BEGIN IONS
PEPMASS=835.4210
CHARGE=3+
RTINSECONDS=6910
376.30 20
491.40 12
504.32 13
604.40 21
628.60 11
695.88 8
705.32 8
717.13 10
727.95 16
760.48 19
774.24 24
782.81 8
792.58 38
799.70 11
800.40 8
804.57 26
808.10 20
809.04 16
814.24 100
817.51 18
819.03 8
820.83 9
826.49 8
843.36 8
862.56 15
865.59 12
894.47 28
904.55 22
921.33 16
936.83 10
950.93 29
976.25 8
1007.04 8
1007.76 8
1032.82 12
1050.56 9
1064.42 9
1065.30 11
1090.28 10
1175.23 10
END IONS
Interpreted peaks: [(376.30, "y1+ +K[TMT6plex]"), (491.40, "y2+ +D"), (604.40, "y3+ +L"), (717.13, "y4+ +I"), (774.24, "y5+ +G"), (1050.56, "y7+ +EF"), (628.60, "b8++"), (727.95, "b10++ +AQ"), (792.58, "b11++ +E"), (894.47, "b13++ +FG"), (950.93, "b14++ +I"), (1007.76, "b15++ +L"), (1065.30, "b16++ +D"), (921.33, "y6+ or y14++")]
Hits:
1. [TMT6plex]-DRYMSPM[Oxidation]EAQEFGILDK[TMT6plex]: 55%
2. [TMT6plex]-DRYM[Oxidation]SPMEAQEFGILDK[TMT6plex]: 40%
Protein's organism: Homo sapiens; Measured neutral mass: 2503.241 Da

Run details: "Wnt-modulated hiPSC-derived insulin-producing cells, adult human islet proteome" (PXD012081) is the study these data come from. The sample was taken from Homo sapiens. Sample conditions: run type: fraction series; material: hiPSC-derived pancreatic endocrine cells and adult pancreatic islets (mixed in TMT pool); extract: basic pH reversed-phase peptide fraction. The proteins had been digested by trypsin. Spectra were acquired by CID fragmentation; the instrument was Orbitrap Fusion. Low-resolution MS/MS; allow 0.5 m/z on fragment masses.